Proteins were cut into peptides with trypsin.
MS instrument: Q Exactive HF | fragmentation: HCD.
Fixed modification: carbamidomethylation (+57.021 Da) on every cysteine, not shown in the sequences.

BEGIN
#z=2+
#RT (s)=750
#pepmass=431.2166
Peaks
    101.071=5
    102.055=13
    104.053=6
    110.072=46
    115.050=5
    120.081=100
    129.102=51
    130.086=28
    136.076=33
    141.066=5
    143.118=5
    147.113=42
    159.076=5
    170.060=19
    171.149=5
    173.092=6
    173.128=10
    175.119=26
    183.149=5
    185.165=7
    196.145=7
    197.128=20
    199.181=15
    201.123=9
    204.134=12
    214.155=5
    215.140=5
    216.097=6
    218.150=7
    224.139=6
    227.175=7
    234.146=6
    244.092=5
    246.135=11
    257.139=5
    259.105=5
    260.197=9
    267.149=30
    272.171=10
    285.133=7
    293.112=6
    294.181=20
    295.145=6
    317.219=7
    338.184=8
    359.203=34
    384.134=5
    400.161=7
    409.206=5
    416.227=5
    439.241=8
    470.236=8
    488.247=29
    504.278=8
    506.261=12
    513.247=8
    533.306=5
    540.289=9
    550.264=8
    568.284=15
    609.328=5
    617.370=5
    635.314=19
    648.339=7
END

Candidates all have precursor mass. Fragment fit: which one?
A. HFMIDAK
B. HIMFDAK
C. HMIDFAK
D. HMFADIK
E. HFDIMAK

E.

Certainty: very high, 98%
Peaks accounted for:
y1: 147.113
y2: 218.150
b2: 285.133
b3: 400.161
b4: 513.247
y1-H2O: 129.102
y1-NH3: 130.086
y2-NH3: 201.123
a2: 257.139
immonium M: 104.053
immonium H: 110.072
immonium F: 120.081